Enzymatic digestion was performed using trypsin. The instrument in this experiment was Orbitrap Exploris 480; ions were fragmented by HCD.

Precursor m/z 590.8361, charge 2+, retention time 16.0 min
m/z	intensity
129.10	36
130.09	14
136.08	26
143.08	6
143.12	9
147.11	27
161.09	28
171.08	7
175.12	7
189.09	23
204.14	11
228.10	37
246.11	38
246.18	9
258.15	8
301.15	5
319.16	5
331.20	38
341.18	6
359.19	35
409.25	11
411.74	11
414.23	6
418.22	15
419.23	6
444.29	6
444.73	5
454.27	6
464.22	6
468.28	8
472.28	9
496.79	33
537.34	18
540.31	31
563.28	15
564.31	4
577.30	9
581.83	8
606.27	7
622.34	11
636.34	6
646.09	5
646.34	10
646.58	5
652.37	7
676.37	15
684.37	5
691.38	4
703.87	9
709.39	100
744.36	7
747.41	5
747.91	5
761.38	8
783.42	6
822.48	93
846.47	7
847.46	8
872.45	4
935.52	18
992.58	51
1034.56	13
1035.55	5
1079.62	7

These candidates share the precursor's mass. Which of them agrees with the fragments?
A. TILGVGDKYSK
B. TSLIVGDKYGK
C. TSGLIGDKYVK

Select C (TSGLIGDKYVK). Matched b and y ions: 4 for A, 8 for B and 18 for C.

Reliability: 99%
Matched peaks: 709.39 is y_6, 822.48 is y_7, 992.58 is y_9, 246.11 is b_3, 331.20 is a_4, 228.10 is b_3-H2O, 129.10 is y_1-H2O, 359.19 is b_4, 496.79 is y_9^2, 540.31 is y_10^2, 161.09 is a_2, 147.11 is y_1, 136.08 is immonium Y, 189.09 is b_2, 537.34 is y_4, 130.09 is y_1-NH3, 1034.56 is b_10, 409.25 is y_3, 411.74 is y_7^2, 246.18 is y_2, 472.28 is b_5, 581.83 is precursor-H2O^2, 258.15 is int. SGL, 468.28 is y_8^2, 1079.62 is y_10, 171.08 is b_2-H2O, 652.37 is y_5, 444.29 is a_5, 341.18 is b_4-H2O, 464.22 is int. GDKY, 454.27 is b_5-H2O, 414.23 is int. IGDK, 301.15 is int. GDK, 691.38 is y_6-H2O